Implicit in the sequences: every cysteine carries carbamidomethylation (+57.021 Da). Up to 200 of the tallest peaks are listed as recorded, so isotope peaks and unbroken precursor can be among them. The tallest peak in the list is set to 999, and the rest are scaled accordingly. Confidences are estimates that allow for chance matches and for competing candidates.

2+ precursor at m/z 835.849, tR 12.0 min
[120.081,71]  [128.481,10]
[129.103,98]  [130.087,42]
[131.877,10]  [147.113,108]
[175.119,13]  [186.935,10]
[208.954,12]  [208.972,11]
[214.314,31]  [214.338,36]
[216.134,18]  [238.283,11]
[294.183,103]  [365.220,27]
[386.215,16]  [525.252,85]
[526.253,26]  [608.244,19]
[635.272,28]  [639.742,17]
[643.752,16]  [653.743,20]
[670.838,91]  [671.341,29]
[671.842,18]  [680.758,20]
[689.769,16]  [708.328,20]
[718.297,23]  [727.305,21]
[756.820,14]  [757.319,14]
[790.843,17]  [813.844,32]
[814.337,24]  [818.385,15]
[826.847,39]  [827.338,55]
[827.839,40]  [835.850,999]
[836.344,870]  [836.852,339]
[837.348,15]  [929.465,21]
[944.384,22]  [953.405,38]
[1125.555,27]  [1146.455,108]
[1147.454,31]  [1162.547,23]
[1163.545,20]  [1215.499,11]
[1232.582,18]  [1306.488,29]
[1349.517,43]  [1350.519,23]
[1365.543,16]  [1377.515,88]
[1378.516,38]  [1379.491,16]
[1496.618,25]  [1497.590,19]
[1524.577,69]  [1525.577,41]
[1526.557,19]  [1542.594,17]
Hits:
1. TGNECRPESDCAFK (99%)
Calculated mass: 1669.6825 Da; Explained intensity: 55%; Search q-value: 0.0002; Organism: Danio rerio
Peaks accounted for: 120.081 [immonium F]; 129.103 [y1-18]; 130.087 [y1-17]; 147.113 [y1]; 294.183 [y2]; 365.220 [y3]; 525.252 [y4]; 526.253 [y4 13C]; 635.272 [y10^2]; 653.743 [b11^2]; 680.758 [b12-17^2]; 718.297 [b6]; 727.305 [y6]; 756.820 [y12^2]; 757.319 [y12^2 13C]; 826.847 [p-18^2]; 827.338 [p-17^2]; 827.839 [p-17^2 13C]; 835.850 [p^2]; 944.384 [b8]; 953.405 [y8]; 1146.455 [b10]; 1147.454 [b10 13C]; 1306.488 [b11]; 1349.517 [a12]; 1350.519 [a12 13C]; 1377.515 [b12]; 1378.516 [b12 13C]; 1524.577 [b13]; 1525.577 [b13 13C]

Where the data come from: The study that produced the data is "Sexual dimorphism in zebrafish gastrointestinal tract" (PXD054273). The specimen is from Danio rerio. Proteolysis was carried out with trypsin. These are HCD spectra acquired on Q Exactive HF.